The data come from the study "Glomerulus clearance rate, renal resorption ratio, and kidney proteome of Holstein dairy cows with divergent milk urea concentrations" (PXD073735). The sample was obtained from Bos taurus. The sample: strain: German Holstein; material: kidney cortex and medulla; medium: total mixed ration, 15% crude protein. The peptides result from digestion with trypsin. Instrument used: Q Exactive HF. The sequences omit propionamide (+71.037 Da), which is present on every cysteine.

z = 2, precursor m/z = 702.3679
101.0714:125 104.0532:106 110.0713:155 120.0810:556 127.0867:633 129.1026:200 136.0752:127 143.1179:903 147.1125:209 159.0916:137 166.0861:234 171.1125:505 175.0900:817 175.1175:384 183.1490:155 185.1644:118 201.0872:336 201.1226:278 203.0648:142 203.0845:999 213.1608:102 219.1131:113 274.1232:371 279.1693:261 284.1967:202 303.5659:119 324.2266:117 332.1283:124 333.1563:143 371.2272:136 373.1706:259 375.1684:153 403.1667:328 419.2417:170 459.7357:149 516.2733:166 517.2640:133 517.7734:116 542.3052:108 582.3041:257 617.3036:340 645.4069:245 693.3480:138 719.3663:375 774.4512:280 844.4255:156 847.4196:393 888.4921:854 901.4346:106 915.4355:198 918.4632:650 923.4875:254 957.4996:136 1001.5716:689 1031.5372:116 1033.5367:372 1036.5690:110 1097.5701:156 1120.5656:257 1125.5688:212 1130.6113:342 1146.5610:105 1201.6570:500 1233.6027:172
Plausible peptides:
1. AMAEINERPIIF, 99%
Mods: none | Theoretical neutral mass: 1402.7279 Da | Mass error: -4.7 ppm | Share of listed intensity explained: 42% | Bonds covered: 9 of 11 | Taxon: Bos taurus | Observed mass: 1402.721 Da
Identified fragments:
203.0845  b2
888.4921  y7
175.0900  a2
1001.5716  y8
120.0810  imm(F)
1201.6570  y10
274.1232  b3
1130.6113  y9
403.1667  b4
774.4512  y6
279.1693  y2
645.4069  y5
166.0861  y1
1125.5688  b10
915.4355  b8
1097.5701  a10
375.1684  a4
332.1283  internal-MAE
324.2266  internal-PII
104.0532  imm(M)